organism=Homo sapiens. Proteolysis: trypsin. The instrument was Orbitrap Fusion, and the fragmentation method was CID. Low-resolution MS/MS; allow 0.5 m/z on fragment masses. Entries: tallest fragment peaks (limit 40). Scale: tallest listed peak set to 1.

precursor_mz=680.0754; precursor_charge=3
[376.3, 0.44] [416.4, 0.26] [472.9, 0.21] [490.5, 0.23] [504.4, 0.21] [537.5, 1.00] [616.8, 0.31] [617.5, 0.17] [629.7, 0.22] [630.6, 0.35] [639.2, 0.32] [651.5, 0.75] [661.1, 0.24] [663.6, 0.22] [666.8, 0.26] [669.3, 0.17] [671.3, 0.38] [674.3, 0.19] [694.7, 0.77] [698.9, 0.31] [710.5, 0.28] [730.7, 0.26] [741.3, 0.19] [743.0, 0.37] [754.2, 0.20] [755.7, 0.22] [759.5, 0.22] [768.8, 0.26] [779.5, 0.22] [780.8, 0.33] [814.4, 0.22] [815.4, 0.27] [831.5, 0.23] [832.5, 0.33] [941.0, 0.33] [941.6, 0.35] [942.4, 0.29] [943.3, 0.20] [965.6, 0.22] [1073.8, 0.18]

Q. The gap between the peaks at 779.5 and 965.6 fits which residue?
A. The gap equals 186.1 and corresponds to tryptophan (W), which has a residue mass of 186.1.

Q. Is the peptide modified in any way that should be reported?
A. Yes. Modification list: a TMT 6/10/11-plex tag on the N-terminus, a TMT 6/10/11-plex tag on K1 and a TMT 6/10/11-plex tag on K10.

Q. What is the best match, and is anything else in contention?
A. (+229.16)-K(+229.16)LMLEWQFQK(+229.16) 99%

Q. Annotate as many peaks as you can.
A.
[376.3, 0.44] [y1] [416.4, 0.26] [b3++] [472.9, 0.21] [b4++] [490.5, 0.23] [?] [504.4, 0.21] [y2] [537.5, 1.00] [b5++] [616.8, 0.31] [?] [617.5, 0.17] [?] [629.7, 0.22] [?] [630.6, 0.35] [b6++] [639.2, 0.32] [?] [651.5, 0.75] [y3] [661.1, 0.24] [y8-H2O++] [663.6, 0.22] [?] [666.8, 0.26] [?] [669.3, 0.17] [?] [671.3, 0.38] [?] [674.3, 0.19] [prec-H2O+++] [694.7, 0.77] [b7++] [698.9, 0.31] [?] [710.5, 0.28] [?] [730.7, 0.26] [?] [741.3, 0.19] [?] [743.0, 0.37] [?] [754.2, 0.20] [?] [755.7, 0.22] [?] [759.5, 0.22] [?] [768.8, 0.26] [?] [779.5, 0.22] [y4] [780.8, 0.33] [?] [814.4, 0.22] [?] [815.4, 0.27] [?] [831.5, 0.23] [b3] [832.5, 0.33] [b9++] [941.0, 0.33] [?] [941.6, 0.35] [?] [942.4, 0.29] [?] [943.3, 0.20] [?] [965.6, 0.22] [y5] [1073.8, 0.18] [b5]

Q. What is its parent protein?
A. Afadin (AFDN, P55196), residues 1559 to 1568.

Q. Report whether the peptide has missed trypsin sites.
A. No cut occurred after K1, so the count is 1.

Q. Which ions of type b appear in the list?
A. b3, b4, b5, b6, b7 and b9.